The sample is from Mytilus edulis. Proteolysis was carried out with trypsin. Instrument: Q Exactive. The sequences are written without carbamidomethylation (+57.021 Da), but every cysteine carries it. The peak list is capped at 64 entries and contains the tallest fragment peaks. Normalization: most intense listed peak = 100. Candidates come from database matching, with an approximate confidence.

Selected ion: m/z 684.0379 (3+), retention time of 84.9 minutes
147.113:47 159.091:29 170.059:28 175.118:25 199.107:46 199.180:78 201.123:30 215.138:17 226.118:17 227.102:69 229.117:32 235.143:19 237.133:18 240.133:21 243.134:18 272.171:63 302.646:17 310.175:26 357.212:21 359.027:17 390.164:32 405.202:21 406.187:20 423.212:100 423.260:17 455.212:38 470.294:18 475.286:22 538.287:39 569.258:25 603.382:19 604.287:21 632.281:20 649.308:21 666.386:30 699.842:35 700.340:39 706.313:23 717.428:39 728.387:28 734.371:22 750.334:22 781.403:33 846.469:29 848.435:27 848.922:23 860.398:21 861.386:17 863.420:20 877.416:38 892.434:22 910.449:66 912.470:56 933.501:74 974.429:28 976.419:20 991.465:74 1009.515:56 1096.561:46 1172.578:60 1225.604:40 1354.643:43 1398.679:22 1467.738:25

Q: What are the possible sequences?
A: IIKEVLEEYSENKNTLK
Probability: 99%

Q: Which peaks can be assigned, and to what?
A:
147.113	y1
199.180	a2
357.212	KEV internal
470.294	IKEV internal
475.286	y4
603.382	y5
717.428	y6
734.371	y12++
846.469	y7
848.435	y14++
912.470	y15++
933.501	y8
1096.561	y9
1225.604	y10
1354.643	y11
1467.738	y12

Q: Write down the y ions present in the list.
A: y1, y4, y5, y6, y7, y8, y9, y10, y11, y12, y14 and y15.

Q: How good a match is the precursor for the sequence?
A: Theory gives m/z 684.0404; the error is then -3.7 ppm.

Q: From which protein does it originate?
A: Dynamin-like GTPase OPA1, mitochondrial (MEDL_40727, A0A8S3TBF0), residues 662 to 678.

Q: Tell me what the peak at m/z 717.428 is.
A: m/z 717.428 = y6; the last 6 residues (NKNTLK), charge 1+.